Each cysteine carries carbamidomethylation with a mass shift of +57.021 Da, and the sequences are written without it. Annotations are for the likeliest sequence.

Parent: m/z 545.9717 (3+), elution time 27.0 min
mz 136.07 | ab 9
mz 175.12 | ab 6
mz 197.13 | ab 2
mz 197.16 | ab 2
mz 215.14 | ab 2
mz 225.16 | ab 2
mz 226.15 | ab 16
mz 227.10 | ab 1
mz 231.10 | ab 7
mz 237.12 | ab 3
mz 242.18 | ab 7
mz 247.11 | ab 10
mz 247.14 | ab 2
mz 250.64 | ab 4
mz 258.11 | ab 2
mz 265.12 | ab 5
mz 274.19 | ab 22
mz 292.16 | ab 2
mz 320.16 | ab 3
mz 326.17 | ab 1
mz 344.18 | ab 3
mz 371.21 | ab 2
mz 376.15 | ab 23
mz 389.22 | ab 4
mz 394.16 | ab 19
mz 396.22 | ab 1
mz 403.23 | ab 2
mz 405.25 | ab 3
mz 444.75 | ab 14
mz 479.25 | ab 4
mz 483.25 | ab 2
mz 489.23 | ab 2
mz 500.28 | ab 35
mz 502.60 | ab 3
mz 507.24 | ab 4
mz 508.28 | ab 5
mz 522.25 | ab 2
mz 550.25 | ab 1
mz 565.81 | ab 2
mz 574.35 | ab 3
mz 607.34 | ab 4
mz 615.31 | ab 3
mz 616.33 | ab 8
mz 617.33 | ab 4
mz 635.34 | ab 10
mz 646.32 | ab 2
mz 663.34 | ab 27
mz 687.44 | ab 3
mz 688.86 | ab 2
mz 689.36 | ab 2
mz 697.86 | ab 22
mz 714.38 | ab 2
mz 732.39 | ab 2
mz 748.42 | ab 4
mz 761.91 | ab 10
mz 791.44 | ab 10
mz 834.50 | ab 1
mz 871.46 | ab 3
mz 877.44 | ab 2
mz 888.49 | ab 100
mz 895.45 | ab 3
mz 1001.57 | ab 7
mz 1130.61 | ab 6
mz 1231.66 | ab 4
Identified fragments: {"y1": 175.12, "y2": 274.19, "y3": 403.23, "y4": 500.28, "y4^2+": 250.64, "y5": 663.34, "y6": 791.44, "y6^2+": 396.22, "y7": 888.49, "y7^2+": 444.75, "y8": 1001.57, "y9": 1130.61, "y9^2+": 565.81, "y10": 1231.66, "y10^2+": 616.33, "y11^2+": 697.86, "y12^2+": 761.91, "y12^3+": 508.28, "b2": 242.18, "b3": 405.25, "b5": 635.34, "b6": 748.42, "y4-NH3": 483.25, "y5-NH3": 646.32, "y7-NH3": 871.46, "y11-H2O^2+": 688.86, "b2-NH3": 225.16, "b5-H2O": 617.33, "a5": 607.34, "int. PK": 226.15, "int. PE": 227.10, "int. TE": 231.10, "int. YT-CO": 237.12, "int. YT-H2O": 247.11, "int. YT": 265.12, "int. KY": 292.16, "int. PEV": 326.17, "int. TEI": 344.18, "int. YTE-H2O": 376.15, "int. PKY": 389.22, "int. YTE": 394.16, "int. YPEV": 489.23, "int. YTEI": 507.24, "int. KYTE": 522.25, "int. PKYPE": 615.31, "int. PKYPEV": 714.38, "imm. Y": 136.07, "y11-H2O^2+ isotope": 689.36}
Candidates, best first:
#1 IKYTEIPKYPEVR, 0.99
Molecular formula: C77H122N18O21
Calculated monoisotopic mass: 1634.9032 Da
Error: -6.1 ppm
Explained intensity: 92%
Cleavages seen: 12 of 12
Protein: Phenylalanine--tRNA ligase beta subunit (pheT, A5FFM8)
Residues whose order the peaks leave open: none

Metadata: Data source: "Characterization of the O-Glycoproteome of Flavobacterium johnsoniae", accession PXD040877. This one is from Flavobacterium johnsoniae UW101. Recorded for this sample: strain: UW101; material: soluble fraction; extract: SDS-PAGE gel bands, trypsin digest. Digestion protease: trypsin. The mass spectrometer was Orbitrap Fusion Lumos.